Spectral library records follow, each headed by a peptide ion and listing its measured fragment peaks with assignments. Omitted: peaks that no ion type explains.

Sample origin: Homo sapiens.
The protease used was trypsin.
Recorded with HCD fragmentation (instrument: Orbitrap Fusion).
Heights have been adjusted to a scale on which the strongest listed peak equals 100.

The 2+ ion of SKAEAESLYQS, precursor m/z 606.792
136.076 : 100 imm. Y; 173.129 : 3 int(SL-CO); 201.088 : 4 int(AE); 201.124 : 4 int(SL); 216.099 : 23 y_2-H2O; 216.135 : 4 b_2; 217.083 : 17 y_2-NH3; 234.110 : 9 y_2;
249.161 : 9 int(LY-CO); 277.156 : 3 int(LY); 292.130 : 12 int(YQ); 380.146 : 5 y_3-NH3; 616.294 : 5 b_6; 685.318 : 5 b_7-H2O; 703.329 : 9 b_7; 788.419 : 4 a_8;
798.403 : 9 b_8-H2O; 816.414 : 29 b_8; 979.477 : 10 b_9
Reliability: near certain